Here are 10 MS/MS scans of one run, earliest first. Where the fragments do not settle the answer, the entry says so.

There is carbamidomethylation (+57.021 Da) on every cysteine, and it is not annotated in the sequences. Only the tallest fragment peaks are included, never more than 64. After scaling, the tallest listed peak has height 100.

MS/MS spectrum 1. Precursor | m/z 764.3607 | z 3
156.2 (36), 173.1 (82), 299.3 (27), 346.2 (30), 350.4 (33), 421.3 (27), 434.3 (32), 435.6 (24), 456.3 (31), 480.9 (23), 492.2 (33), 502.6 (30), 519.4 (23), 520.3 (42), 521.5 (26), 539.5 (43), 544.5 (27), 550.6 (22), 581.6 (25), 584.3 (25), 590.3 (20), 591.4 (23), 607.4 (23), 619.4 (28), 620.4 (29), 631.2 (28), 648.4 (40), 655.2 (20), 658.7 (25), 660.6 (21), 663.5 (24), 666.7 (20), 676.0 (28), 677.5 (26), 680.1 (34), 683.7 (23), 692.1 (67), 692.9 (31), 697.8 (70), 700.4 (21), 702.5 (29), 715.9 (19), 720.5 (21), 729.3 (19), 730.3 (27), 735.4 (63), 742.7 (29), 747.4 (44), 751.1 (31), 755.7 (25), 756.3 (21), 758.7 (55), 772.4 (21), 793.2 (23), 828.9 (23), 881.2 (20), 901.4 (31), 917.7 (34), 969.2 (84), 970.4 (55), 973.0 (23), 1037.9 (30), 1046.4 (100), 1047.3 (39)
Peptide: SLSGNDFTKQYHDDQVTAHK, 0.80; alternatively anything else, 0.20
Fragment matches:
173.1 a2
456.3 y4
607.4 y10(2+)
697.8 y18(3+)
715.9 b19(3+)
735.4 y12(2+)
747.4 b13(2+)
758.7 prec-H2O(3+)
969.2 b17(2+)
1046.4 y18(2+)

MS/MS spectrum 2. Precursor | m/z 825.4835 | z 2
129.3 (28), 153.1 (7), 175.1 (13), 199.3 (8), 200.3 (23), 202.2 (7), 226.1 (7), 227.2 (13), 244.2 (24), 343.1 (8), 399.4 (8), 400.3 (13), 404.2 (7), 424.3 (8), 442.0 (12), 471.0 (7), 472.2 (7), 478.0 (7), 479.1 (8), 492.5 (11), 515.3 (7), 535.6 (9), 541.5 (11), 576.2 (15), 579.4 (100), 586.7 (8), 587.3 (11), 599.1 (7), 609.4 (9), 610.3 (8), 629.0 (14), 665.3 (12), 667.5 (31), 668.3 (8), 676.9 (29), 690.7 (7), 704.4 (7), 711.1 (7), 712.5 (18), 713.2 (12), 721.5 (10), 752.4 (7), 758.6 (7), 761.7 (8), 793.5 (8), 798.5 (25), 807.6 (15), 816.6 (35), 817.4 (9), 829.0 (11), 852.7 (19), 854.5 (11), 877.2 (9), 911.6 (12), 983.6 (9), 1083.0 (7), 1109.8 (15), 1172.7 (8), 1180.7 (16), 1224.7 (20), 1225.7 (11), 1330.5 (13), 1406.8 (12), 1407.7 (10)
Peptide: LIAKDGTVGQPVAGVPK, 0.99
Bonds covered: 9 of 16 | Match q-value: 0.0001
Fragment matches:
199.3 a2
226.1 y2-H2O
227.2 b2
244.2 y2
400.3 y4
492.5 b10(2+)
541.5 b5
667.5 y7
668.3 y7 13C
676.9 y14(2+)
712.5 y15(2+)
752.4 b16(2+)
798.5 b8
816.6 prec-H2O(2+)
852.7 y9
983.6 b10
1109.8 y12
1224.7 y13
1225.7 y13 13C
1406.8 b15 or y15-NH3

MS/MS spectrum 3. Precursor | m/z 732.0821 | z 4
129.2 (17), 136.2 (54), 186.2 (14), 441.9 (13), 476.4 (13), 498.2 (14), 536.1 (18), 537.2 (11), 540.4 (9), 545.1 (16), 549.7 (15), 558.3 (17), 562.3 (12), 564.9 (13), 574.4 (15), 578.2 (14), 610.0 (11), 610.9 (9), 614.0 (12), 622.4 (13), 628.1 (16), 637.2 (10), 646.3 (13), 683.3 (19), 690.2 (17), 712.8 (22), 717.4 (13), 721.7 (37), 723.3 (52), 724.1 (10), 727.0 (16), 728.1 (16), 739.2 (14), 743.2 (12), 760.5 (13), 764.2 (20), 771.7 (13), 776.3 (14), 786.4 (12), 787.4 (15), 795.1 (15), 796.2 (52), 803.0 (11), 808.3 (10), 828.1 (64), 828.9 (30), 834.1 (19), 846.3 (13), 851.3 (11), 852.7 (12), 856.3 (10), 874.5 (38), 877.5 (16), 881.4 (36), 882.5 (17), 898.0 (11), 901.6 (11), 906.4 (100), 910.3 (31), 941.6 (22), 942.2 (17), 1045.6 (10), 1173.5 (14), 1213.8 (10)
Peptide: TPHDEWDYAGVNVM[Oxidation]M[Oxidation]LSEQKDKDGK, 0.90
Bonds covered: 8 of 24 | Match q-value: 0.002
Fragment matches:
129.2 y1-H2O
136.2 Y immonium
186.2 y2-H2O
558.3 b9(2+)
562.3 y5
574.4 y10(2+)
628.1 y17(3+)
721.7 y12(2+)
743.2 b13(2+)
828.1 y14(2+)
877.5 y15(2+)
881.4 b7
882.5 b7 13C
906.4 y16(2+)
941.6 y17(2+)
1045.6 b18-H2O(2+)
1173.5 y20(2+) or b20-H2O(2+)

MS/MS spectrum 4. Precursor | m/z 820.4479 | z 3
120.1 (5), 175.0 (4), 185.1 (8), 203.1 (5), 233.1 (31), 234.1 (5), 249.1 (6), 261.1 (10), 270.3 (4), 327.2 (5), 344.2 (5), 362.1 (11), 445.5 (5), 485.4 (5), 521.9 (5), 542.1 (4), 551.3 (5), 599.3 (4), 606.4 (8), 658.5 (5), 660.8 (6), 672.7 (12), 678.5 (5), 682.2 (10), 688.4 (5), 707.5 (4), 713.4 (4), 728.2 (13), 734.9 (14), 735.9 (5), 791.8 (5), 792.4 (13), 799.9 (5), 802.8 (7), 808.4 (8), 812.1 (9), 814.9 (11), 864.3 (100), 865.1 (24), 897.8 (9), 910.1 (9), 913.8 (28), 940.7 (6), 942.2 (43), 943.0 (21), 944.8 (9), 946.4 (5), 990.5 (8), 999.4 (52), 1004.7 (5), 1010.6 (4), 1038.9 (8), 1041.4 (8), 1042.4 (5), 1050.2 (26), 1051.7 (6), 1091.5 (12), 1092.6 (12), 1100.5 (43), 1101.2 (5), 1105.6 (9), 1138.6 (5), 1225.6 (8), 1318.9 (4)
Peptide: LFTTNGVSGDVTVIDVATQRPIR, 0.99
Bonds covered: 9 of 22 | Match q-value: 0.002
Fragment matches:
120.1 F immonium
175.0 y1
233.1 a2
261.1 b2
344.2 b3-H2O
362.1 b3
734.9 y13(2+)
792.4 y14(2+) or a8
864.3 y16(2+)
913.8 y17(2+)
942.2 y18(2+)
999.4 y19(2+)
1091.5 b11
1100.5 y21(2+)

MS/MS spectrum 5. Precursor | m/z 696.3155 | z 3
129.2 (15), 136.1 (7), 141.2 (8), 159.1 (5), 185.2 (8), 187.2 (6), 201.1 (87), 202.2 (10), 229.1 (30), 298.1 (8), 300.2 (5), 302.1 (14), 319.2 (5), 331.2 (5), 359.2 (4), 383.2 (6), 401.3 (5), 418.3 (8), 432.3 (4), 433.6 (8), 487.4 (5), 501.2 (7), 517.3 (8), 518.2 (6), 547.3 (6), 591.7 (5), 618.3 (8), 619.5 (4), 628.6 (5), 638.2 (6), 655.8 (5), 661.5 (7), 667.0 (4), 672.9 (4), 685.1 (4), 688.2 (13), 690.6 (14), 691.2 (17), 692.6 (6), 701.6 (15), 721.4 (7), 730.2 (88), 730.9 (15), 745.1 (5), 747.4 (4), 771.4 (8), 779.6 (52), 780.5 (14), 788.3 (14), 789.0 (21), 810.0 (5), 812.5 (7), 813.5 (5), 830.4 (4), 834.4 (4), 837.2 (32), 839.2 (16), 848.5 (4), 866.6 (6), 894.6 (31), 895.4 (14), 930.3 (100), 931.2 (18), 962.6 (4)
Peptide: DIADDVGGYAEDAYDRVSR, 0.99
Bonds covered: 9 of 18 | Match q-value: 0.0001
Fragment matches:
136.1 Y immonium
201.1 a2
229.1 b2
300.2 b3
517.3 y4
672.9 y11(2+)
690.6 prec-H2O(3+)
701.6 y12(2+)
730.2 y13(2+)
779.6 y14(2+)
837.2 y15(2+)
848.5 y7-H2O
866.6 y7
894.6 y16(2+)
930.3 y17(2+)

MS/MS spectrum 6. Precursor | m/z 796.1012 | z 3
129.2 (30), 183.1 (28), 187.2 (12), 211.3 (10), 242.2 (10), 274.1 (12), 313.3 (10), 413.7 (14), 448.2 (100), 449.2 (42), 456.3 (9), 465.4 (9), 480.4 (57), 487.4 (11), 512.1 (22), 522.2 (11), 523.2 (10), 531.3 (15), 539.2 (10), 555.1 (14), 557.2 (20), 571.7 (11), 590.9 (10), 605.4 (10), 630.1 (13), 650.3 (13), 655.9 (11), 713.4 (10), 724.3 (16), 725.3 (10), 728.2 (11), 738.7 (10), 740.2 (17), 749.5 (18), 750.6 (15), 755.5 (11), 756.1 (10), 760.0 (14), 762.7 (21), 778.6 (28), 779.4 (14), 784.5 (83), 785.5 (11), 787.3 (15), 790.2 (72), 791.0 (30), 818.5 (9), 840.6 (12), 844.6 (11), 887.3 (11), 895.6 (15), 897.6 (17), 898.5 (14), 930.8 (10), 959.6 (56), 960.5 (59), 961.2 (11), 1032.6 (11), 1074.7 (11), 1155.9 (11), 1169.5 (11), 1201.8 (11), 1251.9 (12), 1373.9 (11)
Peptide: LKAGETLALVSDAGTPLVSDPGFK, 0.90
Bonds covered: 9 of 23 | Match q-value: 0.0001
Fragment matches:
129.2 y1-H2O
242.2 b2
313.3 b3
448.2 y4
449.2 y4 13C
480.4 y9(2+)
590.9 b12-H2O(2+)
650.3 y6
713.4 b7
749.5 y7
784.5 b8
785.5 b8 13C
790.2 prec-H2O(3+)
844.6 y8-H2O
897.6 b9
959.6 y9
961.2 b20-H2O(2+)

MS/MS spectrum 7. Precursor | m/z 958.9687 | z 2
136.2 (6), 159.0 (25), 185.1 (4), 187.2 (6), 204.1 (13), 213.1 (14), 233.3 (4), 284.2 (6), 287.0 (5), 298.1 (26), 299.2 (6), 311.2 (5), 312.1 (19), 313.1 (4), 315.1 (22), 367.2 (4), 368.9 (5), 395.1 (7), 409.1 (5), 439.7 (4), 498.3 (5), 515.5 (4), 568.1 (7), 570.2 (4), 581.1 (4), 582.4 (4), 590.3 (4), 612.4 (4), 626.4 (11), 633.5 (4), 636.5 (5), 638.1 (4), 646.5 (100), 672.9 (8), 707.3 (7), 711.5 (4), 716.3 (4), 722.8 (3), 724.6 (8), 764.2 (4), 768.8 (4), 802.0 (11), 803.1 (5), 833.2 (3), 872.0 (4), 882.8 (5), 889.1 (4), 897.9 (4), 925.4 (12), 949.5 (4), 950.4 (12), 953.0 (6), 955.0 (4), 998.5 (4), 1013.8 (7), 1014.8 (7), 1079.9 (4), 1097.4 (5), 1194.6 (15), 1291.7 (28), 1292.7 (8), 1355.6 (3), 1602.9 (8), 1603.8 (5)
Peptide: WQPDVPPGDAFLGQYAR, 0.90
Bonds covered: 6 of 16 | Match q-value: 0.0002
Fragment matches:
298.1 b2-NH3
315.1 b2
395.1 b3-NH3
409.1 y3
626.4 b5
646.5 y12(2+)
707.3 y6
802.0 y15(2+)
925.4 y8
1194.6 y11
1291.7 y12
1292.7 y12 13C
1602.9 y15
1603.8 y15 13C

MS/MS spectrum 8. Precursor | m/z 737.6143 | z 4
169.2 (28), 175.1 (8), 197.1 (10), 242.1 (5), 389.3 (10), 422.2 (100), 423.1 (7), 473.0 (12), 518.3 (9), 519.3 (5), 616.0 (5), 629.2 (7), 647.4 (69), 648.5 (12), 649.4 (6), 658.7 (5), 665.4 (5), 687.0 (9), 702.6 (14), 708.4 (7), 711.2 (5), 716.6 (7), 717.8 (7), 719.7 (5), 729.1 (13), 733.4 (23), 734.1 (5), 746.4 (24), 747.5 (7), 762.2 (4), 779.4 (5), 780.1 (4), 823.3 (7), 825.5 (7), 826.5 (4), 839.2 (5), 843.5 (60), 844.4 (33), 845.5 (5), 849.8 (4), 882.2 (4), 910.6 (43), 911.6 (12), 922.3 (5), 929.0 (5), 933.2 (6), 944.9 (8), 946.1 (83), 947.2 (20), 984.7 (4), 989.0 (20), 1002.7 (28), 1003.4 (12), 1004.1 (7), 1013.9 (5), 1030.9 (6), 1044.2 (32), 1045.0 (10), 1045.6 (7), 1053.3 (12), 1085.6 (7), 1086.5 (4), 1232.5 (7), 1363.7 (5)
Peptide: LQTDHIDVYFMHGFDALTPVEETLR, 0.99
Bonds covered: 16 of 24 | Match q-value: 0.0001
Fragment matches:
175.1 y1
242.1 b2
389.3 y3
422.2 y7(2+)
473.0 y8(2+)
518.3 y4
647.4 y5
648.5 y5 13C
687.0 y12-H2O(2+)
702.6 b18(3+)
708.4 b6
733.4 prec-H2O(4+)
746.4 y6
747.5 y6 13C
823.3 b7
825.5 y7-H2O
843.5 y7
844.4 y7 13C
910.6 b15(2+)
922.3 b8
946.1 b16(2+)
1002.7 b17(2+)
1044.2 b18-H2O(2+)
1053.3 b18(2+)
1085.6 b9
1086.5 b9 13C
1232.5 b10
1363.7 b11

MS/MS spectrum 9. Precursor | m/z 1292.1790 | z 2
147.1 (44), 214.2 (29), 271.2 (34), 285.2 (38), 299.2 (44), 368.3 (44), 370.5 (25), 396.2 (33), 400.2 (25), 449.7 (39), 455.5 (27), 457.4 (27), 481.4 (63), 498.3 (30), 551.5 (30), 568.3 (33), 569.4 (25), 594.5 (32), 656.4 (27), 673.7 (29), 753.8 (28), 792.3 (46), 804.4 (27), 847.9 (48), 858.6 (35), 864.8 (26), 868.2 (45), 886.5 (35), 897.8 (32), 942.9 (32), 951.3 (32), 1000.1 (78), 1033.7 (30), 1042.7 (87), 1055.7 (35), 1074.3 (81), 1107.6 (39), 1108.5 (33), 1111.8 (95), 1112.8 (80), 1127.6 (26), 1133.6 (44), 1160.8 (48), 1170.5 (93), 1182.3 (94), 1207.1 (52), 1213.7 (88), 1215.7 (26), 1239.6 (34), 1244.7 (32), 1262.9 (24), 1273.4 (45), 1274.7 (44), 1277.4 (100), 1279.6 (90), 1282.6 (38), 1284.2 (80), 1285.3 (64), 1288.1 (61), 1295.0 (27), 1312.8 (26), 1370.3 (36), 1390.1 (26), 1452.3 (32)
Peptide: GGAIVNVGSIASDLAFPFQGLYATSK, 0.60; alternatively anything else, 0.40
Fragment matches:
147.1 y1
299.2 b4
370.5 a5
858.6 y16(2+)
1111.8 y10
1112.8 y10 13C
1312.8 y12-NH3

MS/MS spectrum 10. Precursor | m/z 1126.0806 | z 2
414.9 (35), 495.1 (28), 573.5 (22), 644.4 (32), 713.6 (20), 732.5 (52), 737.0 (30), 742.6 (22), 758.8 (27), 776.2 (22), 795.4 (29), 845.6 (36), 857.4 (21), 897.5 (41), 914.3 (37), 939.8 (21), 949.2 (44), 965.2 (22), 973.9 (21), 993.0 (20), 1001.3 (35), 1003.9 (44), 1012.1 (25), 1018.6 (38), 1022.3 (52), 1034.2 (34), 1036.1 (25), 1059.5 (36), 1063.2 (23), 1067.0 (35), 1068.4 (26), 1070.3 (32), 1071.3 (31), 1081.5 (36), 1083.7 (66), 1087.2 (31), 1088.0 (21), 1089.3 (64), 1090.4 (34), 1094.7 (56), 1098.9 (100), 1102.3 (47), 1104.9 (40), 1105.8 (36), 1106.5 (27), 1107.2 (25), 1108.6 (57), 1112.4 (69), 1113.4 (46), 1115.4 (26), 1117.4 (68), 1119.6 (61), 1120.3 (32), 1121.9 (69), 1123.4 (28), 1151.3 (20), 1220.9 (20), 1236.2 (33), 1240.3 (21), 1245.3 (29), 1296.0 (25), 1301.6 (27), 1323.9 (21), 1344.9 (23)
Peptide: [Gln->pyro-Glu]-QSSEIGPLLAAAGEVIGQANQSK, 0.90
Bonds covered: 4 of 22 | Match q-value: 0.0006
Fragment matches:
732.5 y7
795.4 b8
845.6 y8
1117.4 prec-H2O(2+)
1121.9 b12

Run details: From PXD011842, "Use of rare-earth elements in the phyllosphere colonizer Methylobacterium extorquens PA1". Biological source: Methylorubrum extorquens PA1. Experimental condition: strain: PA1; material: bacterial cells; setting: in planta (Arabidopsis thaliana phyllosphere). Proteins were proteolysed with trypsin. Instrument = Orbitrap Fusion; fragmentation = HCD. Fragments were measured at unit resolution, so match them within 0.5 m/z.